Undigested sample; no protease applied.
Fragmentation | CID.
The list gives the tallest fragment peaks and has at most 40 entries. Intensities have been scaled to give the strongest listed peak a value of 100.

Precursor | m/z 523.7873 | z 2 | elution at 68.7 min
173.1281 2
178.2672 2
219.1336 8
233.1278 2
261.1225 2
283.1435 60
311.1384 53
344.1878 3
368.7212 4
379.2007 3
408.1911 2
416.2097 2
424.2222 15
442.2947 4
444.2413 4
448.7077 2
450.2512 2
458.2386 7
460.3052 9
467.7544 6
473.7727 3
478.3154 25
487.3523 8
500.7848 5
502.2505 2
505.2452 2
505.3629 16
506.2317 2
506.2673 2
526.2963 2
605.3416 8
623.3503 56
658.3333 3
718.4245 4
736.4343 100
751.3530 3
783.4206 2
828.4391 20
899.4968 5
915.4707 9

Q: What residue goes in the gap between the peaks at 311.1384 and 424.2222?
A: Delta = 113.0838; match: leucine or isoleucine (L/I) (residue mass 113.0841).

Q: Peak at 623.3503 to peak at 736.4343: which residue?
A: The two peaks differ by 113.0840; this matches leucine or isoleucine (L/I), residue mass 113.0841.

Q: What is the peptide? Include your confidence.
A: FYLPHGLSI [very high, 99%]

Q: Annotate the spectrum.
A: 219.1336 -> y2; 283.1435 -> a2; 311.1384 -> b2; 368.7212 -> y7(2+); 424.2222 -> b3; 450.2512 -> y8(2+); 458.2386 -> b8(2+); 526.2963 -> y5; 605.3416 -> y6-H2O; 623.3503 -> y6; 658.3333 -> b5; 718.4245 -> y7-H2O; 736.4343 -> y7; 828.4391 -> b7; 899.4968 -> y8; 915.4707 -> b8

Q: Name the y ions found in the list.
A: y2, y5, y6, y7 and y8.

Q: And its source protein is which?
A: Peptidyl-glycine alpha-amidating monooxygenase (PAM, P19021), residues 578 to 586.

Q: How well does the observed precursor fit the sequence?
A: The calculated m/z equals 523.7871; accordingly, the error equals +0.4 ppm.